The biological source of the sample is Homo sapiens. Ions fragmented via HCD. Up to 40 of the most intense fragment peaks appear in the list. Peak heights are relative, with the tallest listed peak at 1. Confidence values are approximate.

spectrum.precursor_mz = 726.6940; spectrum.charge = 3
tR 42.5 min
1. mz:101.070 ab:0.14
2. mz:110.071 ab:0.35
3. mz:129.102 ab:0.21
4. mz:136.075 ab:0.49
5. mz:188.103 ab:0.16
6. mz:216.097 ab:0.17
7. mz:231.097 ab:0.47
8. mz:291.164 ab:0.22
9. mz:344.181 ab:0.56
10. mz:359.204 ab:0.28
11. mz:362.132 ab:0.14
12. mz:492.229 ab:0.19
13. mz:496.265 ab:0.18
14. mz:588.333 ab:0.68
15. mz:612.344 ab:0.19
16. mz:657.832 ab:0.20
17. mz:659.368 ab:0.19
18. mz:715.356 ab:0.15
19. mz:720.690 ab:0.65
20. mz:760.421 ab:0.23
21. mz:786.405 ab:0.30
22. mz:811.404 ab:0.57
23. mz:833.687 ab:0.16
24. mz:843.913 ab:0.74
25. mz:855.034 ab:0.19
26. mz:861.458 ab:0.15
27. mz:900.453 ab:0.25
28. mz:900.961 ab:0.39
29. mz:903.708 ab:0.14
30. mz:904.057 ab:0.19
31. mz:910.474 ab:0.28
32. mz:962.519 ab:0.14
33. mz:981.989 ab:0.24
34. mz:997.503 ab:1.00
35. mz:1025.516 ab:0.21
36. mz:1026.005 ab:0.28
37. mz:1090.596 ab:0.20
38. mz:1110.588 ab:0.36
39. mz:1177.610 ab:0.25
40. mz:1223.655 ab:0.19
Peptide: QSYLDSGIHSGATTTAPSLSGK
How sure: 99%
Modifications: none
Error: +0.1 ppm
From protein: Catenin beta-1 (CTNNB1, P35222)
Location: 28-49
Order taken from the database: S6-I8, G11-A12, P17-L19, S20-K22
Fragment assignments:
y3+	291.164
y6+	588.333
y7+	659.368
y8+	760.421
y9+	861.458
y10+	962.519
y12+	1090.596
y13+	1177.610
y14++	657.832
y17++	786.405
y18++	843.913
y19++	900.453
y20++	981.989
y21++	1025.516
b2+	216.097
y1-H2O+	129.102
b3-NH3+	362.132
b9-H2O++	492.229
a1+	101.070
a2+	188.103
precursor-H2O+++	720.690
immonium H	110.071
immonium Y	136.075
y19++ isotope	900.961